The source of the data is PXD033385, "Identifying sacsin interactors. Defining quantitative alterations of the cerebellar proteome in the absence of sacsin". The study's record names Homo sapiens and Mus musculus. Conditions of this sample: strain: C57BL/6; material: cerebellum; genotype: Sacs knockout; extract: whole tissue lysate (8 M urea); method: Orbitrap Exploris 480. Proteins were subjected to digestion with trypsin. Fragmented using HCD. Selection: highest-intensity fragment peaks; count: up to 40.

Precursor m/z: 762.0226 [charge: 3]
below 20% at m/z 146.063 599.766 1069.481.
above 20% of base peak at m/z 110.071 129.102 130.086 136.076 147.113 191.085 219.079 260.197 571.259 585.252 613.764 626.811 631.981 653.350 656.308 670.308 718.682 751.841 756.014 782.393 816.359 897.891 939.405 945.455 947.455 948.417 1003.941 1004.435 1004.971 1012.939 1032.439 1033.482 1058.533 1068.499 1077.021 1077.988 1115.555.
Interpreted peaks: 110.071 [H immonium] | 129.102 [y1-H2O+] | 130.086 [y1-NH3+] | 136.076 [Y immonium] | 147.113 [y1+] | 191.085 [a2+] | 219.079 [b2+] | 260.197 [y2+] | 585.252 [b11++] | 613.764 [b12++] | 626.811 [y10++] | 653.350 [y5+] | 670.308 [b13++] | 751.841 [b14++] | 756.014 [parent-H2O+++] | 782.393 [y6+] | 816.359 [b15++] | 897.891 [b16++] | 939.405 [b17-H2O++] | 945.455 [y7+] | 947.455 [y16++] | 948.417 [b17++] | 1003.941 [b18-H2O++] | 1004.435 [b18-NH3++] | 1004.971 [y17++] | 1012.939 [b18++] | 1032.439 [b10+] | 1033.482 [y18++] | 1058.533 [y8+] | 1068.499 [y19-NH3++] | 1069.481 [b19++] | 1077.021 [y19++] | 1115.555 [y9+]
What it could be:
1. MSGN[Deamidated]GRELGEHGLYEYTELK, 95%
PTMs: deamidation on N4
Chemical formula: C98H150N26O35S
Explained intensity: 89%
Bond coverage: 14 of 19
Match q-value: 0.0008
Measured neutral mass: 2283.046 Da
Order not fixed by the main ion series: G5-E10